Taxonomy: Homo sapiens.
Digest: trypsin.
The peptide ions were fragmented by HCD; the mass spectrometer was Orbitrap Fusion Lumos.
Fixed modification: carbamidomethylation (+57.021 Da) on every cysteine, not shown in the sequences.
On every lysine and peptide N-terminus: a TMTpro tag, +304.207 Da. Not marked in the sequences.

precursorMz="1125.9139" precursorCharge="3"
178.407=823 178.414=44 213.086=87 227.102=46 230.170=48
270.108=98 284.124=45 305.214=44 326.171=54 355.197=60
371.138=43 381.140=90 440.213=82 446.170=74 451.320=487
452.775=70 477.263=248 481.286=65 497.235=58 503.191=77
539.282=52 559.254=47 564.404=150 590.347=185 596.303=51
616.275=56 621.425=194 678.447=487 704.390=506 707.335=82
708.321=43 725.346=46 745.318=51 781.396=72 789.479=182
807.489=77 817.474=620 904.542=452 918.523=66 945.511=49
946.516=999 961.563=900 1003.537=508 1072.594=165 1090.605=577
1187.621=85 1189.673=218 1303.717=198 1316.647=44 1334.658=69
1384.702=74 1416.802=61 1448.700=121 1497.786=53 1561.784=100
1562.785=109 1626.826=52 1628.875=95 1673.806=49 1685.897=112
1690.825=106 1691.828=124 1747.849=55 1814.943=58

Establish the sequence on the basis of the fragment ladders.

The precursor appears at m/z 1125.9139 with charge 3+; its neutral mass is 3374.720 Da.

y ladder, read from the C-terminal end, beginning with water plus a proton (19.018):
y1 451.320: +432.302 = K(+304.21)
y2 564.404: +113.084 = L/I
y3 621.425: +57.021 = G
y4 678.447: +57.022 = G
y5 807.489: +129.042 = E
y6 904.542: +97.053 = P
y7 961.563: +57.021 = G
y8 1090.605: +129.042 = E
y9 1189.673: +99.068 = V
y10 1303.717: +114.044 = N
y11 1416.802: +113.085 = L/I
y13 1628.875: +212.073 = possibly D + P (order not shown)
y14 1685.897: +57.022 = G
y15 1814.943: +129.046 = E
Interval from the last y ion to the full peptide (MH+): 1560.78 = a stretch of undetermined residues

Reading from the N-terminal end, the b series starts at a proton (1.007):
b2 477.263: +476.256 = possibly D + G, after taking off the terminal +304.21 (order not shown)
b3 590.347: +113.084 = L/I
b4 704.390: +114.043 = N
b5 817.474: +113.084 = L/I
b6 946.516: +129.042 = E
b7 1003.537: +57.021 = G
b9 1187.621: +184.084 = possibly P + S (order not shown)
b10 1334.658: +147.037 = M(+15.99)
b11 1448.700: +114.042 = N
b12 1561.784: +113.084 = L/I
b13 1690.825: +129.041 = E
b14 1747.849: +57.024 = G

From these steps alone: [gap 476.256]LNLEG[gap 184.084]M(ox)NLEG[gap 212.073]LNVEGPEGGLK. Each L may be isoleucine.

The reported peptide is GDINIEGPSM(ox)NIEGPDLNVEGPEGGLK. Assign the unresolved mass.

- (tmtpro)-GD: calculated 476.256, observed 476.256
- PS: calculated 184.085, observed 184.084
- PD: calculated 212.080, observed 212.073
Calculated mass 3374.716 Da; observed 3374.720 Da.

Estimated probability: 99%
Marked peaks: y1+ 451.320; y2+ 564.404; y3+ 621.425; y4+ 678.447; y5+ 807.489; y6+ 904.542; y6++ 452.775; y7+ 961.563; y7++ 481.286; y8+ 1090.605; y9+ 1189.673; y10+ 1303.717; y11+ 1416.802; y13+ 1628.875; y14+ 1685.897; y15+ 1814.943; b2+ 477.263; b3+ 590.347; b4+ 704.390; b5+ 817.474; b6+ 946.516; b7+ 1003.537; b9+ 1187.621; b10+ 1334.658; b11+ 1448.700; b12+ 1561.784; b13+ 1690.825; b14+ 1747.849; y5-H2O+ 789.479; y8-H2O+ 1072.594; y24-H2O++ 1384.702; b10-H2O+ 1316.647; b12-CH4SO+ 1497.786; b13-CH4SO+ 1626.826; b13-NH3+ 1673.806; a6+ 918.523; int(PD) 213.086; int(PE) 227.102; int(GPD) 270.108; int(EGP) 284.124; int(PDL) 326.171; int(PDLN) 440.213; int(PSM(ox)N) 446.170; int(PDLNV) 539.282; int(PSM(ox)NI) 559.254; intact tag 305.214; b12+ iso1 1562.785; b13+ iso1 1691.828